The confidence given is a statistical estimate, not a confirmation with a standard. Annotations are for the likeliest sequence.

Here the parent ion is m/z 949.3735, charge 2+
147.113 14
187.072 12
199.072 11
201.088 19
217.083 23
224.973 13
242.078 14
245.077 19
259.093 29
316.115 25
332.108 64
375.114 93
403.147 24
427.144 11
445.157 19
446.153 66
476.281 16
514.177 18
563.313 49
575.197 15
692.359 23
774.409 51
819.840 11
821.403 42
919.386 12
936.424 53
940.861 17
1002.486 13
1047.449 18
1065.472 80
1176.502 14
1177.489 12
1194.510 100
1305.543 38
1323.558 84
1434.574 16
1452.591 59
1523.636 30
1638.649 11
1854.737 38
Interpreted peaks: y(10) at 1194.510; b(3) at 375.114; y(11) at 1323.558; y(9) at 1065.472; b(4) at 446.153; y(12) at 1452.591; y(8) at 936.424; y(5) at 563.313; y(7) at 821.403; y(11)-H2O at 1305.543; y(13) at 1523.636; int(EE) at 259.093; int(EDA) at 316.115; int(ES) at 217.083; y(6) at 692.359; int(EDAE) at 445.157; int(ED) at 245.077; int(AE) at 201.088; y(9)-H2O at 1047.449; p-NH3++ at 940.861; y(12)-H2O at 1434.574; y(4) at 476.281; b(5) at 575.197; y(1) at 147.113; y(10)-H2O at 1176.502; b(2)-H2O at 242.078; y(8)-NH3 at 919.386; int(DA) at 187.072; y(10)-NH3 at 1177.489; y(14)++ at 819.840; y(14) at 1638.649; int(ES-H2O) at 199.072
Call: [Carbamyl]-SEDAEEEEDEESSNKK, probability 0.90
Modified residues: carbamylation on the N-terminus; Chemical formula: C72H112N20O40; Error: -1.1 ppm; Explained intensity: 82%; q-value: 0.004; Protein match: Nuclear localization sequence-binding protein (NSR1, P27476); Taxon: Saccharomyces cerevisiae; Measured neutral mass: 1896.732 Da

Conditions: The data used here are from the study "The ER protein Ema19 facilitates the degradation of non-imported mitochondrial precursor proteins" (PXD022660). Organisms in this study: Chlamydomonas reinhardtii and Saccharomyces cerevisiae. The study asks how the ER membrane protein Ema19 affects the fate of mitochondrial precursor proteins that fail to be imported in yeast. Conditions of this sample: material: cell lysate; medium: full medium with 2% glucose; extract: GFP-Trap co-immunoprecipitation, on-bead tryptic digest. enzyme=trypsin. Recorded on Q Exactive HF. Where isotope peaks gave a fragment's charge, it was converted to its singly charged m/z.